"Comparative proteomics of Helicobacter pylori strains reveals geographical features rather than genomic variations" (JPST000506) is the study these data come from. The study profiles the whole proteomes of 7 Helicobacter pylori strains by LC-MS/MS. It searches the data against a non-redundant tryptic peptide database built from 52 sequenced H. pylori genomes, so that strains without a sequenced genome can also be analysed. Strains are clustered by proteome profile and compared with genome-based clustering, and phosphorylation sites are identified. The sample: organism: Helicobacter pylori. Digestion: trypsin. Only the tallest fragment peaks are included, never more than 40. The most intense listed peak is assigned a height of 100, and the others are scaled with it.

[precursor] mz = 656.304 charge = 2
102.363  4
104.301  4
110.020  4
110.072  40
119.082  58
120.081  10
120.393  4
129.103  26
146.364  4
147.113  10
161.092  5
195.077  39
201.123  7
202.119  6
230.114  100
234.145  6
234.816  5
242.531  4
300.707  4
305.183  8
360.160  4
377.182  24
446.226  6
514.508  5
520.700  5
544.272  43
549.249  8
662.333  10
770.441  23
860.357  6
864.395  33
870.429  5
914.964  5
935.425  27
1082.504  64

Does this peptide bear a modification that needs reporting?
None to report.

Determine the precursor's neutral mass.
1310.593 Da, found by subtracting 1.00728 from the m/z and multiplying the difference by 2.

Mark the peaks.
230.114: b2, 1082.504: y10, 864.395: y8, 935.425: y9, 129.103: y1-H2O, 377.182: b3, 662.333: y6, 120.081: immonium F, 147.113: y1, 549.249: y5, 305.183: y3, 202.119: a2, 234.145: y2, 360.160: b3-NH3

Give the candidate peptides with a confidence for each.
TQFASDLDEASK, very high, 99%

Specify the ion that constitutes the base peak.
What appears at m/z 230.114 is b2, namely the first 2 residues (TQ), charge 1+.

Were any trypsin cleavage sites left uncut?
None present.